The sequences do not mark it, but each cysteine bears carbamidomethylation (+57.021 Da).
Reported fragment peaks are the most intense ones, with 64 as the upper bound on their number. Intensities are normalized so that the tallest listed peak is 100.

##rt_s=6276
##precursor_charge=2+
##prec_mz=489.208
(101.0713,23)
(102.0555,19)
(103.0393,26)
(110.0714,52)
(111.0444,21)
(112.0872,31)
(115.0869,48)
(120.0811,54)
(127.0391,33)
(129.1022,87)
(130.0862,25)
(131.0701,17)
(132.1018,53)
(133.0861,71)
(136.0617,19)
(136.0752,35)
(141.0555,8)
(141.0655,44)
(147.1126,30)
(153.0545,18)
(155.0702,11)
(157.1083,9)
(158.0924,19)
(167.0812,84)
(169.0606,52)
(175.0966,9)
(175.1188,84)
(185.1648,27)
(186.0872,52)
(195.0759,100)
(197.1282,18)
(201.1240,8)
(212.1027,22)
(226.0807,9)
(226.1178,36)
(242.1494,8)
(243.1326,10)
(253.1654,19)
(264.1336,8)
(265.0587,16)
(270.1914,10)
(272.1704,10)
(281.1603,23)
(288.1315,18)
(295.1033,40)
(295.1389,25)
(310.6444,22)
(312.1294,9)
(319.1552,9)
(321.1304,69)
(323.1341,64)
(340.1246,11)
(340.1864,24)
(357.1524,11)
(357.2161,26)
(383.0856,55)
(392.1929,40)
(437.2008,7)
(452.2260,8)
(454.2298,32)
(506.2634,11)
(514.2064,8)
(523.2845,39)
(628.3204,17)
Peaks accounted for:
m/z 132.1018: y1 +L
m/z 357.2161: y3 +PQ
m/z 186.0872: b2 +AN
m/z 357.1524: b4 +GN
m/z 242.1494: y2-H2O
m/z 243.1326: y2-NH3
m/z 340.1864: y3-NH3
m/z 523.2845: y5-H3PO4
m/z 169.0606: b2-NH3
m/z 226.0807: b3-NH3
m/z 340.1246: b4-NH3
m/z 158.0924: a2
m/z 101.0713: imm. Q
Interpretation: ANGNPS(ph)PQL (98%)
Mods: phosphorylation on S6
Calculated mass: 976.4015 Da
Explained intensity: 18%
Cleavages seen: 4 of 8
Protein's organism: Homo sapiens
Neutral mass: 976.401 Da

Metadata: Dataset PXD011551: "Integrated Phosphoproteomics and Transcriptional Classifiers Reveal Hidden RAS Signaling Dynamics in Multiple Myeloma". This sample is of Homo sapiens origin. Experimental condition: health: multiple myeloma; strain: AMO-1; extract: phosphopeptide enrichment (Fe3+-IMAC). Protein cleavage by trypsin. Mass spectrometer Q Exactive Plus, fragmentation HCD.